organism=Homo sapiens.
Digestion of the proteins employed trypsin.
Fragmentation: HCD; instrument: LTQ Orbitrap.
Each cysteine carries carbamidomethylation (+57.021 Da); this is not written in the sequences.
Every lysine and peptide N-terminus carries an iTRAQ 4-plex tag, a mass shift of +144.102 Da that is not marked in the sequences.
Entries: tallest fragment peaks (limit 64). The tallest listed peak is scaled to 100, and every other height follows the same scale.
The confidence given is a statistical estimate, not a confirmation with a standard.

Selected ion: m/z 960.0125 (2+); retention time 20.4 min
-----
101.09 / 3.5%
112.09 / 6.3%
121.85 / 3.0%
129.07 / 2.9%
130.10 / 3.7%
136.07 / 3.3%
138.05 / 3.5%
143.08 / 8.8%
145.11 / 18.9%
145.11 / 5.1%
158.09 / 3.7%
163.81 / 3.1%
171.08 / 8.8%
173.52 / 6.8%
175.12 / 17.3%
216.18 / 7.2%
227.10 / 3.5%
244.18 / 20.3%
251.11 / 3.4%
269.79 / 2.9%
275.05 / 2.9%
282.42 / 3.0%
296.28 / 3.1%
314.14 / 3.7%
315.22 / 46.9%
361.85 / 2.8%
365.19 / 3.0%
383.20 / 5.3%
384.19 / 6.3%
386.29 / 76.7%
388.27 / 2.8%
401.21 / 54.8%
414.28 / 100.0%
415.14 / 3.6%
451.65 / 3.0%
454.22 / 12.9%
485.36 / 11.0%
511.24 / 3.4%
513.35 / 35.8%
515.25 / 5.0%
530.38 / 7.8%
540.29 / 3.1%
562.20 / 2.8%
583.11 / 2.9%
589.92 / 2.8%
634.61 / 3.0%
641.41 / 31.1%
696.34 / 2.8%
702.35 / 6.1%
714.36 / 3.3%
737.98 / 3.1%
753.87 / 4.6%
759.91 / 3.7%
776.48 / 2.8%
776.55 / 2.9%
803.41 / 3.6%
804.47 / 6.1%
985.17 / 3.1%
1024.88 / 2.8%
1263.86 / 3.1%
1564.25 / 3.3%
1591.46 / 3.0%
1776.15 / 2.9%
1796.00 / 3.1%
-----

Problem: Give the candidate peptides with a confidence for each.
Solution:
- VAVVQYSGTGQQRPER, 99%

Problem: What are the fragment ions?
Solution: 112.09 -> immonium R-NH3, 136.07 -> immonium Y, 145.11 -> intact tag, 158.09 -> y1-NH3, 175.12 -> y1, 216.18 -> a1, 227.10 -> internal-PE, 244.18 -> b1, 314.14 -> internal-GQQ, 315.22 -> b2, 383.20 -> y3-H2O, 384.19 -> y3-NH3, 386.29 -> a3, 401.21 -> y3, 414.28 -> b3, 485.36 -> a4, 513.35 -> b4, 540.29 -> y4-NH3, 641.41 -> b5, 759.91 -> b13++, 776.48 -> a6, 804.47 -> b6